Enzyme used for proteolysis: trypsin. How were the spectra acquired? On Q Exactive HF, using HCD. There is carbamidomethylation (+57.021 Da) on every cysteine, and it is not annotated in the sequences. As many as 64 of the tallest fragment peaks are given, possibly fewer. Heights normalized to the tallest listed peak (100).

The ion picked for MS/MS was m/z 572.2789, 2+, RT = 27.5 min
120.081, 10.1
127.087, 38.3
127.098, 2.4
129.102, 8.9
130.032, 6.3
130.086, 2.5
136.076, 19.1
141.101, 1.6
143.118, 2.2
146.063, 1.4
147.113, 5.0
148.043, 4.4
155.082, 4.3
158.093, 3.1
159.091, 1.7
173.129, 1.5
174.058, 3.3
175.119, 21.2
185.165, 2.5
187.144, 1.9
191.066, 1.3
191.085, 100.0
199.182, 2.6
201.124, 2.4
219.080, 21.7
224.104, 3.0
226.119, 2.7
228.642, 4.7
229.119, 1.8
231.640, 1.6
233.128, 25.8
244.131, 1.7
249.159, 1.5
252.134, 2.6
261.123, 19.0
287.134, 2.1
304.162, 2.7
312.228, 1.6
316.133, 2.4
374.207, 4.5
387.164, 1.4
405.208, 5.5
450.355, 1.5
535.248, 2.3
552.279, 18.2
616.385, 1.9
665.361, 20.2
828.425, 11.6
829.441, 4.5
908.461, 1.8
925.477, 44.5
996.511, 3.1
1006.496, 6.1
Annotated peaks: 175.119 (y1 +R); 304.162 (y2 +E); 405.208 (y3 +T); 552.279 (y4 +F); 665.361 (y5 +I); 828.425 (y6 +Y); 925.477 (y7 +P); 996.511 (y8 +A); 219.080 (b2 +M(ox)A); 316.133 (b3 +P); 158.093 (y1-NH3); 287.134 (y2-NH3); 535.248 (y4-NH3); 155.082 (b2-CH4SO); 252.134 (b3-CH4SO); 191.085 (a2); 233.128 (int(PY-CO)); 261.123 (int(PY)); 374.207 (int(PYI)); 120.081 (immonium F); 136.076 (immonium Y)
Best hit: M(ox)APYIFTER
ID confidence: 99%
PTMs: oxidation on M1
Elemental formula: C52H78N12O15S
Theoretical neutral mass: 1142.5430 Da
Precursor error: +0.2 ppm
Matched intensity: 73%
Bonds covered: 8 of 8
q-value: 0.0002
Observed mass: 1142.543 Da
Residues whose order the peaks leave open: none